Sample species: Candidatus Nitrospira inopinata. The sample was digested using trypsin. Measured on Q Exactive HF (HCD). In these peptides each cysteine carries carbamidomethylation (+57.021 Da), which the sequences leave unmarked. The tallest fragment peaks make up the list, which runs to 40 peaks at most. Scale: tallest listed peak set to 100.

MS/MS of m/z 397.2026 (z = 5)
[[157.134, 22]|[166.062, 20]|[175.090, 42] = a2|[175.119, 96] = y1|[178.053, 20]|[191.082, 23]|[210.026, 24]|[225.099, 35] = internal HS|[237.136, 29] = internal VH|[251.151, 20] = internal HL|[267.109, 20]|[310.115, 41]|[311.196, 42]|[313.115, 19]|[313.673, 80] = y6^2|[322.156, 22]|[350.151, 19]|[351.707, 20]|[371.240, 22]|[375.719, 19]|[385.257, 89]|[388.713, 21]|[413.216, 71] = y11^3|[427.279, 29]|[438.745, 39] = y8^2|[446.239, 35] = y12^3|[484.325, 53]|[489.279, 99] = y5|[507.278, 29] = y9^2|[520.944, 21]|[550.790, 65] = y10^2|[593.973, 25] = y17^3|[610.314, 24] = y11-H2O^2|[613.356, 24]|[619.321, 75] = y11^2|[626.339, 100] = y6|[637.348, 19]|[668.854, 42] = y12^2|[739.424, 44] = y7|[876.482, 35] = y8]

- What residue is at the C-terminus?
  That is arginine (R).

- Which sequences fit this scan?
  MAGGSEIVHSHHLHGGSIR - almost certain, 99%

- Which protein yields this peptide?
  Plastocyanin-like domain-containing protein (NITINOP_0728, A0A0S4KMV8), residues 410 to 428.